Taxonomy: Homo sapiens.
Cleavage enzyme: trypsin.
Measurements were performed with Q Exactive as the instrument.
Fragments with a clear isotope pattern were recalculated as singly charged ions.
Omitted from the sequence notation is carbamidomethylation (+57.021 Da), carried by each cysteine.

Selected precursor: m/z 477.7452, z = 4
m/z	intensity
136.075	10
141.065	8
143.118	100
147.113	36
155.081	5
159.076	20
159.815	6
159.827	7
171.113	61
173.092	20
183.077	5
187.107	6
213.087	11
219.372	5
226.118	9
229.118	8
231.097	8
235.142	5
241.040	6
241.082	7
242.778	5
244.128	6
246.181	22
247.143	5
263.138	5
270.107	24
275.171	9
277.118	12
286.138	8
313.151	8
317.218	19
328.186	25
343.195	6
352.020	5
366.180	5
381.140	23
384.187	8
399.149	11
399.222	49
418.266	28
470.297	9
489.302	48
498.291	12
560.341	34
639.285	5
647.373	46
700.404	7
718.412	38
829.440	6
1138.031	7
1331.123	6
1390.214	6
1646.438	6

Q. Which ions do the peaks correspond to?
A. 147.11 -> y1, 246.18 -> y2, 317.22 -> y3, 418.27 -> y4, 489.30 -> y5, 560.34 -> y6, 647.37 -> y7, 718.41 -> y8, 171.11 -> b2, 399.22 -> b4, 498.29 -> b5, 700.40 -> y8-H2O, 829.44 -> y9-H2O, 143.12 -> a2, 470.30 -> a5, 141.07 -> int(GT-H2O), 155.08 -> int(AT-H2O), 159.08 -> int(GT), 173.09 -> int(AT), 213.09 -> int(TE-H2O), 226.12 -> int(AAT-H2O), 229.12 -> int(LD), 231.10 -> int(TE), 244.13 -> int(AAT), 247.14 -> int(VF), 277.12 -> int(FE), 328.19 -> int(VLD), 343.20 -> int(ATAV)

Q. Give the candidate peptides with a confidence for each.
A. AVLDVFEEGTEASAATAVK (99%)

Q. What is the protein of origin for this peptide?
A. Alpha-1-antichymotrypsin (SERPINA3, P01011), residues 361 to 379.

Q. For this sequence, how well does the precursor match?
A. Taking 477.7454 as the calculated m/z, the error equals -0.4 ppm.